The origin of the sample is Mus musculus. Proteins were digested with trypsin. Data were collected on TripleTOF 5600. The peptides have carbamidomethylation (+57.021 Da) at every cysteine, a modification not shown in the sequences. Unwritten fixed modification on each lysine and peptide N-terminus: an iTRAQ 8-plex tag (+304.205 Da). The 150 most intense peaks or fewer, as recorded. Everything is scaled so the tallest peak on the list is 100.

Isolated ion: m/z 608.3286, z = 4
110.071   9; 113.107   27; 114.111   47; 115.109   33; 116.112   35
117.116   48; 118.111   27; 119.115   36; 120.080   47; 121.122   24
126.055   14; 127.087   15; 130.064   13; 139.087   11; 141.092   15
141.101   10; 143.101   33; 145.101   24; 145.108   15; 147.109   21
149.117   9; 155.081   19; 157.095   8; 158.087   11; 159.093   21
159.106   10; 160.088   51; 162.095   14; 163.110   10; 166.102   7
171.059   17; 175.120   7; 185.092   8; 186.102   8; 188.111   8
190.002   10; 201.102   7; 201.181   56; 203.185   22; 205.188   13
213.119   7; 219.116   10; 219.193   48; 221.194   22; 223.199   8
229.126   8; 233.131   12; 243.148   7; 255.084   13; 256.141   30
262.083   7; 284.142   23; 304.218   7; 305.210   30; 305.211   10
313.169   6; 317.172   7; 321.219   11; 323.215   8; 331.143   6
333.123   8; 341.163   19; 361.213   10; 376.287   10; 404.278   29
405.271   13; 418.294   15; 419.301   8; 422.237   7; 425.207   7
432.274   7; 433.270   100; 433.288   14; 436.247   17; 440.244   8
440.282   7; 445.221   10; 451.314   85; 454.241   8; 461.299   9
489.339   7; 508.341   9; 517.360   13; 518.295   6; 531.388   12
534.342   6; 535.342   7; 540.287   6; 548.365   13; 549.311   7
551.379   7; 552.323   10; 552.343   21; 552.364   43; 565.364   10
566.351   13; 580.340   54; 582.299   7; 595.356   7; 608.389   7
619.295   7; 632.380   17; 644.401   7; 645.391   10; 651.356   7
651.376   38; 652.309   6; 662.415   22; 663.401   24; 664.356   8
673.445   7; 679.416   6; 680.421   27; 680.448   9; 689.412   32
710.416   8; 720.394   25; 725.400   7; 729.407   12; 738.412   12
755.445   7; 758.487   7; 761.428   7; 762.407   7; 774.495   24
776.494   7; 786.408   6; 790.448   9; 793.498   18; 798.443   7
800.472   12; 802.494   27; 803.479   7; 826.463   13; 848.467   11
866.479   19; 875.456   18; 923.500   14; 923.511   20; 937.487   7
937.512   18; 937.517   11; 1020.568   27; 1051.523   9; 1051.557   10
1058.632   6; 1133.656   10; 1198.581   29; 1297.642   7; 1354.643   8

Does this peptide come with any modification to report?
Yes. Present: oxidation on M8.

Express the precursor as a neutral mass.
A neutral mass of 2429.285 Da follows from (m/z − 1.00728) × 4.

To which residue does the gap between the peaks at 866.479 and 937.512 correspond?
The distance between the peaks is 71.033, which fits the residue mass of alanine (A), 71.037.

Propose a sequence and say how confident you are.
  QFASQANM(ox)VGPWIQTK | very strong, 99%

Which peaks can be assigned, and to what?
451.314 (y1) | 552.364 (y2) | 680.421 (y3) | 793.498 (y4) | 1133.656 (y7) | 433.270 (b1) | 580.340 (b2) | 651.376 (b3) | 738.412 (b4) | 866.479 (b5) | 937.512 (b6) | 1051.557 (b7) | 1198.581 (b8) | 1297.642 (b9) | 535.342 (y2-NH3) | 662.415 (y3-H2O) | 663.401 (y3-NH3) | 776.494 (y4-NH3) | 1058.632 (y6-H2O) | 720.394 (b4-H2O) | 848.467 (b5-H2O) | 405.271 (a1) | 552.343 (a2) | 710.416 (a4) | 333.123 (ANM(ox) internal) | 341.163 (GPW internal) | 454.241 (GPWI internal) | 159.093 (imm W) | 305.211 (tag ion) | 113.107 (tag reporter) | 114.111 (tag reporter) | 115.109 (tag reporter) | 116.112 (tag reporter) | 117.116 (tag reporter) | 118.111 (tag reporter) | 119.115 (tag reporter) | 121.122 (tag reporter)

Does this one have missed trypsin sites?
None present.

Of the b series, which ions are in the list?
b1, b2, b3, b4, b5, b6, b7, b8 and b9.

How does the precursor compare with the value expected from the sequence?
theoretical_mz=608.3319; error=-5.5 ppm.